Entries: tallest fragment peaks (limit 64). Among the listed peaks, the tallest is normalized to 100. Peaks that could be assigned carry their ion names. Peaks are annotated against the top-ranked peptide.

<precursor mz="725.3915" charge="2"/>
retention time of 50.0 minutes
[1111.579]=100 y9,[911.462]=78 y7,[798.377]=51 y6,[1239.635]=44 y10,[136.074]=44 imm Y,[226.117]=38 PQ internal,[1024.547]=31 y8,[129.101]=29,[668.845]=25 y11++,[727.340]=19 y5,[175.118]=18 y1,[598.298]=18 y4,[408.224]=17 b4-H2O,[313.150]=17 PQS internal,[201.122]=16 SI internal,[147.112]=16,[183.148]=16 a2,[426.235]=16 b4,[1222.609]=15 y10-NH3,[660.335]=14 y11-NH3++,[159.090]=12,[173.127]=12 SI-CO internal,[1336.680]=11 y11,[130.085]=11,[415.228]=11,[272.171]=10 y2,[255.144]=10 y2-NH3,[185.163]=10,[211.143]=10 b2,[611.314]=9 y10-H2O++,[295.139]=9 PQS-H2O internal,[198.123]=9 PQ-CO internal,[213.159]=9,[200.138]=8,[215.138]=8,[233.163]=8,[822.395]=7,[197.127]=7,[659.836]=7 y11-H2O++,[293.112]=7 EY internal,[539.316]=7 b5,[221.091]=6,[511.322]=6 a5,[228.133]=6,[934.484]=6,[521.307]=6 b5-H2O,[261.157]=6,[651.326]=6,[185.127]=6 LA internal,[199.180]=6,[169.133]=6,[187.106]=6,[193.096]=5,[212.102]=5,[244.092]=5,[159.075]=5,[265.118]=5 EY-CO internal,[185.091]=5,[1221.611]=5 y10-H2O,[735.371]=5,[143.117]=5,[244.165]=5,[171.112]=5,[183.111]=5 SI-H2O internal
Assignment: IPQSILAEYYPR
How sure: very high
PTMs: none
Molecular formula: C68H104N16O19
Intensity explained: 76%
Cleavages seen: 10 of 11
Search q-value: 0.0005
Measured neutral mass: 1448.768 Da
Order taken from the database: none

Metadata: Digestion protease: trypsin. Mass spectrometer used: Orbitrap Fusion Lumos.